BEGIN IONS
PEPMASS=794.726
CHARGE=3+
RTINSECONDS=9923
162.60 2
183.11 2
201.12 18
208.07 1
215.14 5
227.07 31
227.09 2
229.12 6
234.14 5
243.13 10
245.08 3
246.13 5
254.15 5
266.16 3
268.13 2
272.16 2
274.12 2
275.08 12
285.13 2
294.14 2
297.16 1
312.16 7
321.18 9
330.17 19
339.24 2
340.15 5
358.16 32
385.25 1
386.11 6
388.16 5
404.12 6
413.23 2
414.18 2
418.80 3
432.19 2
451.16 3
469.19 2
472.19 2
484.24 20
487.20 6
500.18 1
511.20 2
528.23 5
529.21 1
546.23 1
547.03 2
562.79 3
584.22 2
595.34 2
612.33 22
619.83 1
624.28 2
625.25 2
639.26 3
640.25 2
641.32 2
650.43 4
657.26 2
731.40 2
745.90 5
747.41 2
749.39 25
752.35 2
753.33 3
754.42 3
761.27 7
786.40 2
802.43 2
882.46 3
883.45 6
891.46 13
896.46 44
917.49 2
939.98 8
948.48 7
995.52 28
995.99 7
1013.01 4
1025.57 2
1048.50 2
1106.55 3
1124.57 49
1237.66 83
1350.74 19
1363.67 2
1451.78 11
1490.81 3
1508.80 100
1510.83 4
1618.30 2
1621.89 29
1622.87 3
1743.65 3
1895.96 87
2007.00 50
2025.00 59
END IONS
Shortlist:
1) (ac)-SDLENC(cam)LGTIIEVFHKYSSK (confident)
Chemical formula: C105H164N26O35S | Share of listed intensity explained: 89% | Bonds covered: 17 of 19 | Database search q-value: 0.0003 | Protein: Protein S100-B-like (LOC113040185, A0A6P6J2K7) | Residues the ladder does not order: S1-D2, S19-K20
Peak identities: {"internal DL-28": 201.12, "internal TI": 215.14, "b2-18": 227.07, "internal DL": 229.12, "y2": 234.14, "internal LE": 243.13, "b2": 245.08, "internal C(cam)L-28": 246.13, "internal LGT-18": 254.15, "internal HK": 266.16, "internal LGT": 272.16, "internal C(cam)L": 274.12, "internal NC(cam)": 275.08, "internal FH": 285.13, "y3": 321.18, "a3": 330.17, "b3-18": 340.15, "b3": 358.16, "internal LGTI": 385.25, "internal ENC(cam)-18": 386.11, "internal NC(cam)L": 388.16, "internal ENC(cam)": 404.12, "internal FHK": 413.23, "internal C(cam)LGT": 432.19, "b4-18": 469.19, "y4": 484.24, "b4": 487.20, "y9^2": 562.79, "b5-17": 584.22, "y5": 612.33, "y13-18^2": 745.90, "y6": 749.39, "b6": 761.27, "y14-18^2": 802.43, "y15-18^2": 882.46, "y15^2": 891.46, "y7": 896.46, "y16-17^2": 939.98, "y16^2": 948.48, "y8": 995.52, "y17^2": 1013.01, "y9-18": 1106.55, "y9": 1124.57, "y10": 1237.66, "y11": 1350.74, "y12": 1451.78, "y13": 1508.80, "y14": 1621.89, "y16": 1895.96, "y17-18": 2007.00, "y17": 2025.00}

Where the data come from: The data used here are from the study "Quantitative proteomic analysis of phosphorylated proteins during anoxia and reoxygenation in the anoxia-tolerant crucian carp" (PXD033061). Origin (species): Carassius carassius. Experimental condition: material: brain; extract: phosphopeptides (TiO2 enrichment). Protein digestion was performed with trypsin. The mass spectrometer used for acquisition was Q Exactive.